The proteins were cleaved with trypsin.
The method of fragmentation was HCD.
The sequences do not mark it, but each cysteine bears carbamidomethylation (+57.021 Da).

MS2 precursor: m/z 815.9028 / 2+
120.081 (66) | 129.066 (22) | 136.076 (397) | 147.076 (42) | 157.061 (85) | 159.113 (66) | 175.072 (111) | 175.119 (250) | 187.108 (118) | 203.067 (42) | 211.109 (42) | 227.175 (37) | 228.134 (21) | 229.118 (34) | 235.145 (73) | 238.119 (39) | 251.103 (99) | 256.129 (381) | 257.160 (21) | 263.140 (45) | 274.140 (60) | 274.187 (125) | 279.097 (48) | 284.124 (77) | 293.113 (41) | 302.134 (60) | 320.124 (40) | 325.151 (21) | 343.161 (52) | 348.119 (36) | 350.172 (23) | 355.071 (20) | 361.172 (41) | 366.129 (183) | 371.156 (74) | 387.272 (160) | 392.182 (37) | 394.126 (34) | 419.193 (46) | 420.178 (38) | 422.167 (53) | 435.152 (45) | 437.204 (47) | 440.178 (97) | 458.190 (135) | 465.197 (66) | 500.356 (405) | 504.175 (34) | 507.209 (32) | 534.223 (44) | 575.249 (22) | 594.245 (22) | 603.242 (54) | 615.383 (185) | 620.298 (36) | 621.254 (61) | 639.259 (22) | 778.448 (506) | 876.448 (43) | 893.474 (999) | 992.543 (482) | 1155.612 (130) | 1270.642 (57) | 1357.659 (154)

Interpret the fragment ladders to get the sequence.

With a charge of 2+, the precursor at m/z 815.9028 amounts to 1629.791 Da as a neutral molecule.

Reading from the C-terminal end, the y series starts at water plus a proton (19.018):
y1 175.119: +156.101 = R
y2 274.187: +99.068 = V
y3 387.272: +113.085 = L/I
y4 500.356: +113.084 = L/I
y5 615.383: +115.027 = D
y6 778.448: +163.065 = Y
y7 893.474: +115.026 = tentatively D
y8 992.543: +99.069 = V
y9 1155.612: +163.069 = Y
y10 1270.642: +115.030 = D
y11 1357.659: +87.017 = S
From the last y ion up to MH+: 273.14 = an unassigned stretch

We read the b series from the N-terminus, starting from a proton (1.007):
b2 175.072: +174.065 = tentatively S + S
b3 274.140: +99.068 = V
b4 361.172: +87.032 = S
b6 639.259: +278.087 = possibly D + Y, or M + M(+15.99) (order not shown)

So far the sequence reads [174.065]VSDYV[115.026]YDLLVR, with masses in place of the unread parts. L stands for leucine or isoleucine, which have the same mass.

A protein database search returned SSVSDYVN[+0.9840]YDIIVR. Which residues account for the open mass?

174.065: SS, 174.064 by calculation
115.026: N[+0.9840], 115.027 by calculation
The whole peptide comes to 1629.789 Da, against 1629.791 measured.

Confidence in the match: almost certain
Assigned peaks: {"175.119": "y1+", "274.187": "y2+", "387.272": "y3+", "500.356": "y4+", "615.383": "y5+", "778.448": "y6+", "893.474": "y7+", "992.543": "y8+", "1155.612": "y9+", "1270.642": "y10+", "1357.659": "y11+", "175.072": "b2+", "274.140": "b3+", "361.172": "b4+", "639.259": "b6+", "257.160": "y2-NH3+", "876.448": "y7-NH3+", "157.061": "b2-H2O+", "256.129": "b3-H2O+", "343.161": "b4-H2O+", "458.190": "b5-H2O+", "621.254": "b6-H2O+", "147.076": "a2+", "159.113": "SV-CO internal", "187.108": "SV internal", "203.067": "SD internal", "227.175": "II internal", "229.118": "DI internal", "235.145": "YV-CO internal", "251.103": "DY-CO internal", "263.140": "YV internal", "279.097": "DY internal", "284.124": "VSD-H2O internal", "302.134": "VSD internal", "348.119": "SDY-H2O internal", "366.129": "SDY internal", "392.182": "YDI internal", "394.126": "N[+0.9840]YD internal", "465.197": "VSDY internal", "507.209": "N[+0.9840]YDI internal", "136.076": "immonium Y"}